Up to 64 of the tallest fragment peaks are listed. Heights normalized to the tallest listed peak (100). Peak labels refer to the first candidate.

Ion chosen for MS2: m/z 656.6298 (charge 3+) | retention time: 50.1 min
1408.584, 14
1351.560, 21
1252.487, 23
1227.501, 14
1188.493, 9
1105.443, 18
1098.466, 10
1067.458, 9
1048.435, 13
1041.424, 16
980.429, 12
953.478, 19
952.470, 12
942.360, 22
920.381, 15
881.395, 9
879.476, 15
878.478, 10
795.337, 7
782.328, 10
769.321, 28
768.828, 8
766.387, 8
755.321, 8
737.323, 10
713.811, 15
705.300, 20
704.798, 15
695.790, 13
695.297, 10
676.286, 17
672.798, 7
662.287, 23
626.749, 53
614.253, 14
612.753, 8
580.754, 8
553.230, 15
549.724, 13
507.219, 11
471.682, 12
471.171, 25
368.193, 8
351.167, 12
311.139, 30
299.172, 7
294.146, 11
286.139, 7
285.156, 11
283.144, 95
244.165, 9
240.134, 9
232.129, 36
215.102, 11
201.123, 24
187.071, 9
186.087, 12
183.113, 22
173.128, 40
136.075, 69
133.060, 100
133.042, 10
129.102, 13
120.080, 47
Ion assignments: 120.080: imm. F | 133.042: imm. C(cam) | 133.060: y1 | 136.075: imm. Y | 173.128: internal-VT-CO | 183.113: internal-VT-H2O | 186.087: internal-QG | 201.123: internal-VT | 215.102: y2-NH3 | 232.129: y2 | 283.144: a2 | 285.156: internal-VGQ | 311.139: b2 | 471.171: b3 | 553.230: b10++ | 626.749: b11++ | 676.286: b12++ | 695.790: b13-H2O++ | 704.798: b13++ | 705.300: b13++ iso1 | 768.828: b14++ | 920.381: b7 | 1048.435: b9 | 1105.443: b10 | 1188.493: b11-CH4SO | 1252.487: b11 | 1351.560: b12 | 1408.584: b13
Top candidate: FYC(cam)SPHQGAGM(ox)VGQVTVN
Posterior probability: 0.99
PTMs: carbamidomethylation on C3 and oxidation on M11
Molecular formula: C84H126N24O27S2
Monoisotopic mass: 1966.8666 Da
Backbone bonds with an ion: 11 of 17
Organism: Pisum sativum
Measured neutral mass: 1966.868 Da
Order not shown by the fragments: F1-Y2, S4-Q7, G8-A9, V15-T16

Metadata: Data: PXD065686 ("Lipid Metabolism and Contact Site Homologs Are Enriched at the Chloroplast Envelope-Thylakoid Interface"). Sample: Lathyrus oleraceus. Recorded for this sample: material: chloroplast membrane fraction; extract: sucrose gradient membrane fraction, in-gel tryptic digest. Protein cleavage by trypsin. Mass spectrometer used: Orbitrap Eclipse.